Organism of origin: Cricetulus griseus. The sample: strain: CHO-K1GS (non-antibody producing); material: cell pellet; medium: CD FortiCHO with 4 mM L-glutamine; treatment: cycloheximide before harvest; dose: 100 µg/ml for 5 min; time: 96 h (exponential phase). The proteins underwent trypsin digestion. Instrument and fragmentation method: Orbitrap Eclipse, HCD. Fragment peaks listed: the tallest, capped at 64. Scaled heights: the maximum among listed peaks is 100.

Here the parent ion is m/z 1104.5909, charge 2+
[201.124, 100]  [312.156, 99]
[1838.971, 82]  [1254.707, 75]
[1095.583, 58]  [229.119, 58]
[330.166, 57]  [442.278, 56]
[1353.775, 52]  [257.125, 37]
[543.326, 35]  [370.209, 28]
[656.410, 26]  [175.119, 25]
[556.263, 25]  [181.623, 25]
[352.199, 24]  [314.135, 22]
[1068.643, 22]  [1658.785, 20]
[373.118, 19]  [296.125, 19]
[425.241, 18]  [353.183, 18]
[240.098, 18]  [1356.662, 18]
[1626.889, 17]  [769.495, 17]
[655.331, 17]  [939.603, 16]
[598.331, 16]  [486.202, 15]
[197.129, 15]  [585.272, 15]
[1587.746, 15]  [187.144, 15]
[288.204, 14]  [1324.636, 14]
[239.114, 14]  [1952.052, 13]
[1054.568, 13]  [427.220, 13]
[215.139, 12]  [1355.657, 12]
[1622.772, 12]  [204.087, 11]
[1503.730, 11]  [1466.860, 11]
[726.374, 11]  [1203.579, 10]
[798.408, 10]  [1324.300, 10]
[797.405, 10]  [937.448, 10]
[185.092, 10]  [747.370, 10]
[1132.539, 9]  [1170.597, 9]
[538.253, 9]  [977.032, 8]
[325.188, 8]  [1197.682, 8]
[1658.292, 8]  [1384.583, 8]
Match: QQLPDC[Carbamidomethyl]IVGEEGLILTPLGR (prob. 99%)
Mods: carbamidomethylation on C6
Calculated mass: 2207.1620 Da
Precursor mass error: +2.4 ppm
Bond coverage: 14 of 19
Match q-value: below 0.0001
Order not fixed by the main ion series: P4-D5, G12-L13, P17-G19
What each peak is: 175.12 = y1 | 442.28 = y4 | 543.33 = y5 | 656.41 = y6 | 769.50 = y7 | 939.60 = y9 | 1068.64 = y10 | 1197.68 = y11 | 1254.71 = y12 | 1353.78 = y13 | 1466.86 = y14 | 1626.89 = y15 | 1838.97 = y17 | 1952.05 = y18 | 257.13 = b2 | 370.21 = b3 | 239.11 = b2-H2O | 240.10 = b2-NH3 | 352.20 = b3-H2O | 353.18 = b3-NH3 | 937.45 = b8-NH3 | 1095.58 = parent-H2O 2+ | 187.14 = LT-CO internal | 197.13 = LT-H2O internal | 215.14 = LT internal | 373.12 = PDC[Carbamidomethyl] internal | 486.20 = LPDC[Carbamidomethyl] internal | 585.27 = PDC[Carbamidomethyl]IV internal
Further peaks fit a co-eluting peptide: DITLPSELEVAAVQIENKENEQAQEEFGEDSQLQSVQHK [z=4] - 229.12 = b2 | 330.17 = b3 | 598.33 = y5 | 1054.57 = y9 | 1355.66 = y12